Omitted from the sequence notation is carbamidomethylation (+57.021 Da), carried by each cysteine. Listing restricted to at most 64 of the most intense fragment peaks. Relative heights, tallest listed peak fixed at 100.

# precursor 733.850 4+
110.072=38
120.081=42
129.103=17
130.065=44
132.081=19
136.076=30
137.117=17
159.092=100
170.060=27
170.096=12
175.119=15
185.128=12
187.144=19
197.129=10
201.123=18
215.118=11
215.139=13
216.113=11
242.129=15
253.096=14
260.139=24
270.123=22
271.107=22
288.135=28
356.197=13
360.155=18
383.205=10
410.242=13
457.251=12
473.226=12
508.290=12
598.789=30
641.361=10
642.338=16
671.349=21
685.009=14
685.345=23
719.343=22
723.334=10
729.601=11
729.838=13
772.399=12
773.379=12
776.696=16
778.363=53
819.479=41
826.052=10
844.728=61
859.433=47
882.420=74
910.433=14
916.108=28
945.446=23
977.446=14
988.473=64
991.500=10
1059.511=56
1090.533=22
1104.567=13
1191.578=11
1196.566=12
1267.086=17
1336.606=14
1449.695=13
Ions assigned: 110.07 (imm. H); 120.08 (imm. F); 136.08 (imm. Y); 159.09 (imm. W); 175.12 (y1); 187.14 (internal TL-CO); 197.13 (internal VP); 215.14 (internal TL); 260.14 (a2); 270.12 (b2-H2O); 288.14 (b2); 360.16 (internal PFD); 383.21 (b3-H2O); 508.29 (y4); 598.79 (y10 2+); 671.35 (y5); 685.01 (y17 3+); 685.35 (y17 3+ isotope); 729.84 (y12 2+); 772.40 (y6); 776.70 (y19 3+); 778.36 (y13 2+); 844.73 (y21 3+); 859.43 (y7); 882.42 (y22 3+); 916.11 (y23 3+); 988.47 (y8); 1059.51 (y9); 1196.57 (y10)
Leading candidate: WTLGFCDERLVPFDHAESTYGLYR
Confidence: 99%
Mods: only the fixed ones | Theoretical neutral mass: 2931.3650 Da | Intensity explained: 61% | Backbone bonds with an ion: 15 of 23

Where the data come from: The sample material stems from Homo sapiens. Peptides were generated by digestion with trypsin. Spectra were acquired by HCD fragmentation.